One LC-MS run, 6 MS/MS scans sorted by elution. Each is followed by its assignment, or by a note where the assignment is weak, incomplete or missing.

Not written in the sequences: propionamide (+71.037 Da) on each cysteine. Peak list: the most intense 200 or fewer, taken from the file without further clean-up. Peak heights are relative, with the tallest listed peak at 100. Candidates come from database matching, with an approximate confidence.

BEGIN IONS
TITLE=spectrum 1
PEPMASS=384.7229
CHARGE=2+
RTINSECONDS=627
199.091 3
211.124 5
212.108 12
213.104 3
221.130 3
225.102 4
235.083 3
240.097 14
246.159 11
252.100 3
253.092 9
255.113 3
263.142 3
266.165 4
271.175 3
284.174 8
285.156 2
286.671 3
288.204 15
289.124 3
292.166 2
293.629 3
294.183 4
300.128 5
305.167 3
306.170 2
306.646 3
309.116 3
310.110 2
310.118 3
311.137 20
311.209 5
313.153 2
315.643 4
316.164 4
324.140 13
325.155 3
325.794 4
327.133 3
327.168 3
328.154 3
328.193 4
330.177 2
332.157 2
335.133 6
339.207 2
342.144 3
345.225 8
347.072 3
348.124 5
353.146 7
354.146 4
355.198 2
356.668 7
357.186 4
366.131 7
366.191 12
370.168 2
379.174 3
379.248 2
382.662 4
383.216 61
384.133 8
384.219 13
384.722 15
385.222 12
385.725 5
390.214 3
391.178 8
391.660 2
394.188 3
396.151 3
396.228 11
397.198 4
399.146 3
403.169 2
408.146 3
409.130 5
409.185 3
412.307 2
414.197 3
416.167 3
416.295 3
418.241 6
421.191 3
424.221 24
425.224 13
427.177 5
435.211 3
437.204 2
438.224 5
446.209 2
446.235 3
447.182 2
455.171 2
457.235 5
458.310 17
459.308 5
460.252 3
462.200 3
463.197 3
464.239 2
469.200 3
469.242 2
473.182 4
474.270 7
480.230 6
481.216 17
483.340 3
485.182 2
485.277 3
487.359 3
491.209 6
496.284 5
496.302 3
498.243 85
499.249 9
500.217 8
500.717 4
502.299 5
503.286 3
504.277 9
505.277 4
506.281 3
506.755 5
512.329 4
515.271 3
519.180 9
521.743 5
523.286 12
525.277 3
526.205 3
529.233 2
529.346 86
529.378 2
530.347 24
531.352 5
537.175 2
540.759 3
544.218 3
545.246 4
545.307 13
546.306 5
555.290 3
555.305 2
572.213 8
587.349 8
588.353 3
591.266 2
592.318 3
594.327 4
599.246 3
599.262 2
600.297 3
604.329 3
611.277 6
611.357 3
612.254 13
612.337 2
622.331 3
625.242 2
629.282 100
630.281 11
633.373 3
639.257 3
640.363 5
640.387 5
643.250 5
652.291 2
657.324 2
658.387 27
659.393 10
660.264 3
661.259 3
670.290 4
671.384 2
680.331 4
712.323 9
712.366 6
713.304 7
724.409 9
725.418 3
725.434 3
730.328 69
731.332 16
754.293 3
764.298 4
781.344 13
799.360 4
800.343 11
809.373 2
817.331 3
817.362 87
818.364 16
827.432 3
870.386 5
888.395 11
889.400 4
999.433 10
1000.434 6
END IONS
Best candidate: QE[Dehydrated]ALVAR
Confidence: about even, 60%
Peak labels: 212.108 a2, 240.097 b2, 246.159 y2, 311.137 b3, 328.193 y3-NH3, 345.225 y3, 384.722 parent^2, 385.222 parent^2 13C, 385.725 parent^2 13C2, 396.228 a4, 424.221 b4, 425.224 b4 13C, 458.310 y4, 512.329 y5-NH3, 523.286 b5, 529.346 y5, 530.347 y5 13C, 531.352 y5 13C2, 594.327 b6, 640.387 y6

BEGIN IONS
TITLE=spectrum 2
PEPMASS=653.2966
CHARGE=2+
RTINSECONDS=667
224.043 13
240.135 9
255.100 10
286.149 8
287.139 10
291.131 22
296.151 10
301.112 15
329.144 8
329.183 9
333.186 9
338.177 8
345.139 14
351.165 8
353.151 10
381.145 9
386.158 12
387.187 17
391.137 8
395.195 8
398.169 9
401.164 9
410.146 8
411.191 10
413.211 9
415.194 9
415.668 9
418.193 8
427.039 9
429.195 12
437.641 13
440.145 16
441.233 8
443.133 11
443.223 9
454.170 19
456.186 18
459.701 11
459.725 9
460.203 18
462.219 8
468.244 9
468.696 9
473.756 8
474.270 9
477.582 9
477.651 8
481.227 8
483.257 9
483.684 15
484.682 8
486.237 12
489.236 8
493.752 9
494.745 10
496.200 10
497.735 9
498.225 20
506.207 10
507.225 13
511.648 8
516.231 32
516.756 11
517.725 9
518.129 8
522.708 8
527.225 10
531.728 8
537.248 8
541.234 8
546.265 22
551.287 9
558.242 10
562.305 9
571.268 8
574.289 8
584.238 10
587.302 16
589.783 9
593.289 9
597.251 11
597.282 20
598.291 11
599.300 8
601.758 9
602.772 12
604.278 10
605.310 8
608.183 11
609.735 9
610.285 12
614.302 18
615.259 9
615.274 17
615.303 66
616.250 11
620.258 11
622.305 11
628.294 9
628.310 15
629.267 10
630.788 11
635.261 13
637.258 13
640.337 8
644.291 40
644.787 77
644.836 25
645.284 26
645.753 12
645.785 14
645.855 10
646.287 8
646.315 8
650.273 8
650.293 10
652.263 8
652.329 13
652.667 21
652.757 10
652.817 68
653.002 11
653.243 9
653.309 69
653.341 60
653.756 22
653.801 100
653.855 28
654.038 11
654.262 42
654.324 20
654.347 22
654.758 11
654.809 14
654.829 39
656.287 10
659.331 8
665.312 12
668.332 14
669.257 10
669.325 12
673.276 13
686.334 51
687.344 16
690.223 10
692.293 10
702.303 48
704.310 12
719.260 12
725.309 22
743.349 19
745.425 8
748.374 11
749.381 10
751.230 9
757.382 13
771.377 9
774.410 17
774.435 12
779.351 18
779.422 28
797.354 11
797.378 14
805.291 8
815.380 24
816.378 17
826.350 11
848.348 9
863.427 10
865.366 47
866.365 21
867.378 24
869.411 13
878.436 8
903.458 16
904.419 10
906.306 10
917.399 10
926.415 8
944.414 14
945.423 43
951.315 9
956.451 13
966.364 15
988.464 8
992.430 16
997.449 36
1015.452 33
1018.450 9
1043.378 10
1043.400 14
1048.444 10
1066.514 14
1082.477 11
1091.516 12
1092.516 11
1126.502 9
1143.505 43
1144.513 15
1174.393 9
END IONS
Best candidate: EKEEVAEEAQSG
Confidence: almost certain, 99%
Modified residues: none | Species: Homo sapiens
Peak labels: 240.135 b2-H2O, 291.131 y3, 329.144 internal EAQ, 345.139 y4-NH3, 387.187 b3, 401.164 internal AEEA, 498.225 b4-H2O, 516.231 b4, 587.302 a5, 597.282 b5-H2O, 598.291 b5-H2O 13C, 615.303 b5, 620.258 y6, 644.291 parent-H2O^2, 644.787 parent-NH3^2, 645.284 parent-NH3^2 13C, 645.785 parent-NH3^2 13C2, 646.287 parent-NH3^2 13C3, 668.332 b6-H2O, 673.276 y7-H2O, 686.334 b6, 687.344 b6 13C, 797.378 b7-H2O, 815.380 b7, 816.378 b7 13C, 926.415 b8-H2O, 944.414 b8, 997.449 b9-H2O, 1015.452 b9, 1048.444 y10, 1126.502 b10-NH3, 1143.505 b10, 1144.513 b10 13C

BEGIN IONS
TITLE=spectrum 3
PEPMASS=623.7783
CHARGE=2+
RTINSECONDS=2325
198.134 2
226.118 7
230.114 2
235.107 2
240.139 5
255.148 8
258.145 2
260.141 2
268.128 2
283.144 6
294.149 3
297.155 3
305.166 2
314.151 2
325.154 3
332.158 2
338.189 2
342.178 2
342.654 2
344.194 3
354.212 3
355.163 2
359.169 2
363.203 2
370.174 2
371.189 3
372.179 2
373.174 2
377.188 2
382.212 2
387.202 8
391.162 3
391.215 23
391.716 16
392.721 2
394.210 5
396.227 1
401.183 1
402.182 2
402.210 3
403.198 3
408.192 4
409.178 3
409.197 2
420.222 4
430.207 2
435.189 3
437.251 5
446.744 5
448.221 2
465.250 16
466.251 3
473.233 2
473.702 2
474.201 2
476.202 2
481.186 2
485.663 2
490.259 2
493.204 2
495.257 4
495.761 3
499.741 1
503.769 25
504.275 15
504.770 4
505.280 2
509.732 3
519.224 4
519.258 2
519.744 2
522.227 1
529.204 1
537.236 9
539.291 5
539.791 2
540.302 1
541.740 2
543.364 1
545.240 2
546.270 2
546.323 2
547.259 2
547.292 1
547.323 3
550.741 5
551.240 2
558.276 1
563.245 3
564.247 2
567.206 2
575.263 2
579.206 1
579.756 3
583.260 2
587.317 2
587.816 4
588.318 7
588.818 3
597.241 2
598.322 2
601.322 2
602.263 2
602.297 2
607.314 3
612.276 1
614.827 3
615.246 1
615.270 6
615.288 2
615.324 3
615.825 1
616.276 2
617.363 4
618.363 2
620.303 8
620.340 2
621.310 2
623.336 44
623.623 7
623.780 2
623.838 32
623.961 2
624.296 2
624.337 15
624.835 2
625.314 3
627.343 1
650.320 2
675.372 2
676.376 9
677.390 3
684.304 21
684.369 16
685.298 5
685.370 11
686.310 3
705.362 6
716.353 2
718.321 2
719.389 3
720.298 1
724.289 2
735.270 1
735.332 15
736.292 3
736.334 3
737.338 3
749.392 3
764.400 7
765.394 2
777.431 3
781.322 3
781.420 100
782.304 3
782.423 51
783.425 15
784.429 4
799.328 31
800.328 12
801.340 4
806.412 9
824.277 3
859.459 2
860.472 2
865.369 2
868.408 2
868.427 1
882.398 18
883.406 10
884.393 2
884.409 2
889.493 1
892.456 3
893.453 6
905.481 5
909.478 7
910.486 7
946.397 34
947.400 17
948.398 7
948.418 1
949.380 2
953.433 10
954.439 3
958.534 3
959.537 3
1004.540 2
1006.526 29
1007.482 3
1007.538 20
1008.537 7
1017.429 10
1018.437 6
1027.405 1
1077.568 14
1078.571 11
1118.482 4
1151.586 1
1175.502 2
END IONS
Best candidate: AGTAFDFENM[Oxidation]K
Confidence: almost certain, 99%
Modified residues: oxidation on M10 | Species: Homo sapiens
Peak labels: 230.114 b3, 283.144 b4-H2O, 294.149 y2, 342.654 y5^2, 344.194 y3-CH4SO, 391.162 y3-NH3, 408.192 y3, 409.197 y3 13C, 420.222 a5, 430.207 b5-H2O, 435.189 internal TAFD, 448.221 b5, 473.233 y4-CH4SO, 473.702 y7^2, 474.201 y7^2 13C, 519.224 y4-H2O, 537.236 y4, 545.240 b6-H2O, 550.741 y9-H2O^2, 551.240 y9-H2O^2 13C, 563.245 b6, 620.303 y5-CH4SO, 621.310 y5-CH4SO 13C, 684.304 y5, 735.332 y6-CH4SO, 736.334 y6-CH4SO 13C, 781.322 y6-H2O, 782.304 y6-NH3, 799.328 y6, 800.328 y6 13C, 882.398 y7-CH4SO, 883.406 y7-CH4SO 13C, 884.409 y7-CH4SO 13C2, 946.397 y7, 947.400 y7 13C, 948.398 y7 13C2, 953.433 y8-CH4SO, 954.439 y8-CH4SO 13C, 1017.429 y8, 1018.437 y8 13C, 1118.482 y9, 1175.502 y10

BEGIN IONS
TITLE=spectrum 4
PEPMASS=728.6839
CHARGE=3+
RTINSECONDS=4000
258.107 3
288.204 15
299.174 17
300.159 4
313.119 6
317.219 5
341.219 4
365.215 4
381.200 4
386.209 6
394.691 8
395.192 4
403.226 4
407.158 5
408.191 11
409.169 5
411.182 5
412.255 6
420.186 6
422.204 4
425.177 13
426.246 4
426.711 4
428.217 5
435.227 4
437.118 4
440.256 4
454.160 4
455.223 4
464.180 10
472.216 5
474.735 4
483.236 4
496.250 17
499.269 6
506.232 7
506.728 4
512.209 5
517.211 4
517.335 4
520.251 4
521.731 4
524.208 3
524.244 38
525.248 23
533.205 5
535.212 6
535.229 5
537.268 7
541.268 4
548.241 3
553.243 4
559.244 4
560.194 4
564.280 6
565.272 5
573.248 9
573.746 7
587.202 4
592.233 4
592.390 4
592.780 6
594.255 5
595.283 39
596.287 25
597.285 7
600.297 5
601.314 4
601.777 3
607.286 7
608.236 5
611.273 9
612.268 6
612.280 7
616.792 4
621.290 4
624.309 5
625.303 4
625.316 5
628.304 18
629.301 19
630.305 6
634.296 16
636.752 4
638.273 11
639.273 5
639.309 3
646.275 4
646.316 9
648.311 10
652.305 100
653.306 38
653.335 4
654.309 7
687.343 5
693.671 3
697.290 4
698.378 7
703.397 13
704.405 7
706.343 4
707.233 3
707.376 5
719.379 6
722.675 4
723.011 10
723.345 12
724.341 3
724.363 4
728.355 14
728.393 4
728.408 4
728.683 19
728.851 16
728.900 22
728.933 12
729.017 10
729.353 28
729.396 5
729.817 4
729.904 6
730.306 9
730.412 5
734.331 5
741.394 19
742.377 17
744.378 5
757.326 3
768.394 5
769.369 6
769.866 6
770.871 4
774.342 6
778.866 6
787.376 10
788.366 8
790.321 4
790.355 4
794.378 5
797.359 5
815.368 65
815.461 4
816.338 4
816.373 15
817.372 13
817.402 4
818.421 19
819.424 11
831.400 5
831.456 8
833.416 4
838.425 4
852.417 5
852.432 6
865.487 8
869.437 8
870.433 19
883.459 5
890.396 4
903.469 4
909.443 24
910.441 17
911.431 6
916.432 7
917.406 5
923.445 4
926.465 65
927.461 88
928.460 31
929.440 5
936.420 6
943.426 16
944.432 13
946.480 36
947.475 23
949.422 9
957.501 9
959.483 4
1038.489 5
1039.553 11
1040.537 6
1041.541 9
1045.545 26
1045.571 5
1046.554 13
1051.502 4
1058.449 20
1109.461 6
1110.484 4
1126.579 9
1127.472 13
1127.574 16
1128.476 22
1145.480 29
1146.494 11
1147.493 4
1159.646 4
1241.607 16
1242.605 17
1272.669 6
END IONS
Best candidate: HSAEVAGYQDSIGQLEND[Dehydrated]LR
Confidence: more likely than not, 70%
Close rivals: HSAEVAGYQDSIGQLE[Dehydrated]NDLR - less likely, 15%
Same sequence; the site is what is uncertain.
Species: Homo sapiens
Peak labels (best match): 288.204 y2, 407.158 internal YQD, 408.191 b8^2, 412.255 internal IGQL, 420.186 internal AGYQ, 425.177 b4, 426.711 y7-NH3^2, 428.217 internal GQLE, 435.227 y7^2, 455.223 y8-NH3^2, 464.180 internal GYQD, 472.216 b9^2, 496.250 a5, 499.269 y4, 506.232 b5-H2O, 524.244 b5, 525.248 b5 13C, 573.248 b11^2, 573.746 b11^2 13C, 595.283 b6, 596.287 b6 13C, 597.285 b6 13C2, 611.273 y5-NH3, 612.280 y5-NH3 13C, 624.309 a7, 628.304 y5, 630.305 y17^3, 634.296 b7-H2O, 652.305 b7, 653.306 b7 13C, 654.309 b7 13C2, 722.675 parent-H2O^3, 723.011 parent-NH3^3, 723.345 parent-NH3^3 13C, 724.363 y6-NH3, 728.683 parent^3, 741.394 y6, 778.866 b15^2, 787.376 a8, 797.359 b8-H2O, 815.368 b8, 816.373 b8 13C, 817.372 b8 13C2, 852.417 y7-NH3, 869.437 y7, 909.443 y8-NH3, 910.441 y8-NH3 13C, 926.465 y8, 943.426 b9, 944.432 b9 13C, 1039.553 y9, 1058.449 b10, 1126.579 y10, 1127.472 b11-H2O, 1128.476 b11-NH3, 1145.480 b11, 1241.607 y11, 1242.605 y11 13C

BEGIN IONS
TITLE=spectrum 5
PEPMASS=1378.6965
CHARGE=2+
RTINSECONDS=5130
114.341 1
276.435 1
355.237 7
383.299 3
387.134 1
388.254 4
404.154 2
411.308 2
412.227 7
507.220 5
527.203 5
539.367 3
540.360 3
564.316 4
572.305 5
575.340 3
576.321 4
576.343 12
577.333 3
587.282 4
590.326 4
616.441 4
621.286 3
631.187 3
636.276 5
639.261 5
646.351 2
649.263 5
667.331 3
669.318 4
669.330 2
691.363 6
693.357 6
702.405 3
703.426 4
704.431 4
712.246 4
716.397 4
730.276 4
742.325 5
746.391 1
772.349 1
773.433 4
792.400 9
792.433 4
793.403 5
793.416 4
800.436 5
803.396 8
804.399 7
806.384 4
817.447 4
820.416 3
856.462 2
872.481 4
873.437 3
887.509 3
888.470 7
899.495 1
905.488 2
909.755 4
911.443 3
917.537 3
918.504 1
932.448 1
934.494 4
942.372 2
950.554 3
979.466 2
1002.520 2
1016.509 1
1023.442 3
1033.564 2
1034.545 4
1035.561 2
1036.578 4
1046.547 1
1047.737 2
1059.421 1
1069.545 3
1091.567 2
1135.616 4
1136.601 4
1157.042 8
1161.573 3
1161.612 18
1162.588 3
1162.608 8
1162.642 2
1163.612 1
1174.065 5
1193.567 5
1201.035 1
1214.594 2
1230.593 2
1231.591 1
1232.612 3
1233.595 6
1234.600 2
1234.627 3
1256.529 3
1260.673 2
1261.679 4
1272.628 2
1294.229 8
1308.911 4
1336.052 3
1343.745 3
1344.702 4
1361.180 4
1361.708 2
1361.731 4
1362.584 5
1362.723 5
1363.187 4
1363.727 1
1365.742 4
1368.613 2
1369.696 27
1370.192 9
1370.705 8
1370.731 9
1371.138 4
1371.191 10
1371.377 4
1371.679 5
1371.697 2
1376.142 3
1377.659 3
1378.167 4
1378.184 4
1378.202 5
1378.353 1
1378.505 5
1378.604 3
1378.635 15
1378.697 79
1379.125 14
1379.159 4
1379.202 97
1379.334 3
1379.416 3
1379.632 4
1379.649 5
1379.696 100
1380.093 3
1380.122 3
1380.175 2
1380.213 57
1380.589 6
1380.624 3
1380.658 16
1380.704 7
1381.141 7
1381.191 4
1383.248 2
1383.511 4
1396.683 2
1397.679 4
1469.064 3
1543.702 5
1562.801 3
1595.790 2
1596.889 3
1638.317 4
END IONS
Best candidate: AILLQYNTEDAYTVQQLTDSTQIK
Confidence: highly likely, 85%
Modified residues: none | Species: Homo sapiens
Peak labels: 388.254 y3, 507.220 internal QYNT, 576.343 y5, 691.363 y6, 702.405 b6, 792.400 y7, 793.403 y7 13C, 888.470 y8-NH3, 899.495 b8-H2O, 905.488 y8, 911.443 y16-H2O^2, 1016.509 y9-NH3, 1033.564 y9, 1046.547 b9, 1161.573 b10, 1161.612 y10, 1162.608 y10 13C, 1163.612 y10 13C2, 1214.594 b11-H2O, 1232.612 b11, 1260.673 y11, 1344.702 y12-NH3, 1361.731 y12, 1362.723 y12 13C, 1363.727 y12 13C2, 1369.696 parent-H2O^2, 1370.192 parent-H2O^2 13C, 1370.705 parent-H2O^2 13C2, 1378.697 parent^2, 1379.202 parent^2 13C, 1595.790 b14

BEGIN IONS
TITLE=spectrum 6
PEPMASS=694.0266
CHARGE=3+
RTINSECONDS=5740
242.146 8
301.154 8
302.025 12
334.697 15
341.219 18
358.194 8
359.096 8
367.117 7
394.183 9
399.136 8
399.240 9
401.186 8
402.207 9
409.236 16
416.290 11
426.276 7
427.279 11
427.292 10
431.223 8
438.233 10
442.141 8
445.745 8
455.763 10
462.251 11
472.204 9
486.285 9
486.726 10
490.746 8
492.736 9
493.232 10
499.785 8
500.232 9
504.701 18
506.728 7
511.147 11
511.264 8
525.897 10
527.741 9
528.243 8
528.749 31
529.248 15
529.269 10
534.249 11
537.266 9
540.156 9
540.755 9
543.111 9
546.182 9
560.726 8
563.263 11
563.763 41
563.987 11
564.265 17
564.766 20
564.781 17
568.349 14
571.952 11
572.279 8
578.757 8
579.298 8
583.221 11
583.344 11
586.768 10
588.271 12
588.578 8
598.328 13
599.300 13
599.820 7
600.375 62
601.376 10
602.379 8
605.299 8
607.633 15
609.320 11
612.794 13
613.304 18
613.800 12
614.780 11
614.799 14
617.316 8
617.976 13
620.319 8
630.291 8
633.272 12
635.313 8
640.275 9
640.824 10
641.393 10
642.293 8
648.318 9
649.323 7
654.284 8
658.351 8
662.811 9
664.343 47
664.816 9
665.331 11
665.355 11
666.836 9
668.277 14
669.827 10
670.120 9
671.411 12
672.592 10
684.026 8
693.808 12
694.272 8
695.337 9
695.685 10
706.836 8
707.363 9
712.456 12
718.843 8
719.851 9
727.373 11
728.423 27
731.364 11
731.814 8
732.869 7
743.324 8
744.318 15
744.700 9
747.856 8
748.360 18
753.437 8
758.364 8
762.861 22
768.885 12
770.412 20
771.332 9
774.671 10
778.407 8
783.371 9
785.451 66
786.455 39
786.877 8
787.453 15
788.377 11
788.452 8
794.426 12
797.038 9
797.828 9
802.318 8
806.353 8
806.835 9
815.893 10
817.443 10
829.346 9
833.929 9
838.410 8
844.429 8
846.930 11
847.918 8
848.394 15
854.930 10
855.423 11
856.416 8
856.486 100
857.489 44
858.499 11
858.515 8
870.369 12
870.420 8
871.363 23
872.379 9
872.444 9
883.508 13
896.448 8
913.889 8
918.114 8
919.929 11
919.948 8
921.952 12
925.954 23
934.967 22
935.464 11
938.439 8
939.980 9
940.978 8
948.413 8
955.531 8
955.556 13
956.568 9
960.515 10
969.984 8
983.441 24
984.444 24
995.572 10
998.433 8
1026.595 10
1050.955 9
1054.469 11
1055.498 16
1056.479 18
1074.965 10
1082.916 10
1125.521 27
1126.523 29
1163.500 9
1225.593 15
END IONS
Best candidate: LVQIEYALAAVAGGAPSVGIK with an iron(III) ion in place of three protons (+52.911 Da); the site is not settled
Confidence: highly likely, 90%
Species: Homo sapiens
Peak labels: 341.219 b3, 416.290 y4, 486.285 y5-NH3, 583.344 y6-NH3, 600.375 y6, 601.376 y6 13C, 602.379 y6 13C2, 641.393 y15^2, 671.411 y7, 728.423 y8, 785.451 y9, 786.455 y9 13C, 787.453 y9 13C2, 788.452 y9 13C3, 856.486 y10, 857.489 y10 13C, 858.499 y10 13C2, 870.369 b7, 870.420 y18^2, 925.954 y19-NH3^2, 955.556 y11, 983.441 b8, 984.444 b8 13C, 1026.595 y12, 1054.469 b9, 1125.521 b10, 1126.523 b10 13C

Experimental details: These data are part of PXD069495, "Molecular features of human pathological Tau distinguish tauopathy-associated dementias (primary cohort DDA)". Organism: Homo sapiens. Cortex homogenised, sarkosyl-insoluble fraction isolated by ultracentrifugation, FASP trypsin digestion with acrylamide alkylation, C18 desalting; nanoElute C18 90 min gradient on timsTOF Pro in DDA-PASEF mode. Conditions of this sample: material: cerebral cortex; clinical group: chronic traumatic encephalopathy; extract: sarkosyl-insoluble fraction. For digestion, trypsin was used. The measurements were made on timsTOF Pro.